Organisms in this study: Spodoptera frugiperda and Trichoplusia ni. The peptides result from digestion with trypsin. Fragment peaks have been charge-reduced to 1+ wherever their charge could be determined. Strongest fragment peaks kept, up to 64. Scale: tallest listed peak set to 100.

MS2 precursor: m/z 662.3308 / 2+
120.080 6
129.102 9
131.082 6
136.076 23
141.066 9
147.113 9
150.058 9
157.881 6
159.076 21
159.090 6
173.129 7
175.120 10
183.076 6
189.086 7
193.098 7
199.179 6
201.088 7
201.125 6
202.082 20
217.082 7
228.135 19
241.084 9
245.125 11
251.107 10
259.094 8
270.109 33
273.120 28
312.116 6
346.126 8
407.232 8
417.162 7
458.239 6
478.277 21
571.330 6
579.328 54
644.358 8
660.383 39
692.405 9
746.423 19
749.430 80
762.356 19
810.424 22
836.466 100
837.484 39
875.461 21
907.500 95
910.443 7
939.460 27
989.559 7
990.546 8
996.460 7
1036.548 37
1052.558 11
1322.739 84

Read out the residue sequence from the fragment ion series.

The precursor appears at m/z 662.3308 with charge 2+; its neutral mass is 1322.647 Da.

The y ladder begins at 19.018 (water plus a proton) and is read from the C-terminus:
y1 175.120: +156.102 = R
y? 478.277: +303.157 = possibly F + R (order not shown)
y? 579.328: +101.051 = T
y? 692.405: +113.077 = L/I
y? 749.430: +57.025 = G
y? 836.466: +87.036 = S
y? 907.500: +71.034 = A
y? 1036.548: +129.048 = E
From the end of the y ladder to the whole peptide (MH+): 287.11 = an unresolved gap

b series, N-terminal end first, starting from the mass of a proton (1.007):
b2 159.076: +158.069 = possibly A + S, or G + T (order not shown)
b4 417.162: +258.086 = possibly E + E

Given the precursor mass, the b ion at 159.076 and the y ion at 1036.548 break bonds that are 129.04 apart: E

Putting the steps together: <gap 158.069>EEASGLT<gap 303.157>R. This is not a full sequence. Any L could be I.

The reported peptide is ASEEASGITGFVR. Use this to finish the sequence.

AS accounts for the 158.069 gap (calc. 158.069).
GFV accounts for the 303.157 gap (calc. 303.158).
Total: 1322.647 Da calculated, 1322.647 Da from the precursor.

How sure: 99%
Assigned peaks: 120.080 (Imm-F) | 131.082 (a2) | 141.066 (b2-H2O) | 159.076 (b2) | 175.120 (y1) | 183.076 (internal EA-H2O) | 189.086 (internal SE-CO) | 201.088 (internal EA) | 217.082 (internal SE) | 241.084 (internal EE-H2O) | 259.094 (internal EE) | 270.109 (b3-H2O) | 346.126 (internal SEE) | 417.162 (b4) | 478.277 (y4) | 579.328 (y5) | 692.405 (y6) | 749.430 (y7) | 836.466 (y8) | 907.500 (y9) | 1036.548 (y10)